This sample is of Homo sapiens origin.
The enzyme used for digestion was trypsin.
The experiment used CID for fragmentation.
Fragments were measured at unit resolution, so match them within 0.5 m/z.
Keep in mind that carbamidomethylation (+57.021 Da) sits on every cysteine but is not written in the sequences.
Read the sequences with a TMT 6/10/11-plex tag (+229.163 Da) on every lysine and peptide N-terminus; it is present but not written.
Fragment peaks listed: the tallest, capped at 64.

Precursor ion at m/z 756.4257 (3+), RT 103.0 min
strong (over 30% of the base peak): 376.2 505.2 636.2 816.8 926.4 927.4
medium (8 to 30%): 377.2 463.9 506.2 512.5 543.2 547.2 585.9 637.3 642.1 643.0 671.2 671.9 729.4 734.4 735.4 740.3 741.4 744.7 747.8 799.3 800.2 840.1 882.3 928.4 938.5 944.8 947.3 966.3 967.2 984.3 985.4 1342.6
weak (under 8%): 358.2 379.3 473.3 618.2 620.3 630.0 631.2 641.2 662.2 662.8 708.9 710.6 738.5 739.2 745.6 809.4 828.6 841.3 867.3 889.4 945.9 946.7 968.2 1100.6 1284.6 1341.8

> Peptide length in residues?
15 amino acid residues.

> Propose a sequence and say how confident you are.
IVAQVWPFLGQYMEK - very strong

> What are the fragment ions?
m/z 358.2: y1-H2O
m/z 376.2: y1
m/z 377.2: y1 iso1
m/z 505.2: y2
m/z 506.2: y2 iso1
m/z 512.5: b7++
m/z 585.9: b8++
m/z 618.2: y3-H2O
m/z 636.2: y3
m/z 637.3: y3 iso1
m/z 641.2: b4
m/z 671.2: y9++
m/z 740.3: b5
m/z 799.3: y4
m/z 800.2: y4 iso1
m/z 816.8: b12++
m/z 882.3: b13++
m/z 926.4: b6
m/z 966.3: y6-H2O
m/z 967.2: y6-H2O iso1
m/z 984.3: y6

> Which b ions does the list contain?
b4, b5, b6, b7, b8, b12 and b13.

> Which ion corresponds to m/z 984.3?
Identity of m/z 984.3: y6 - the last 6 residues (GQYMEK), charge 1+.

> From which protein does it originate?
Extended synaptotagmin-1 (ESYT1, Q9BSJ8), residues 145 to 159.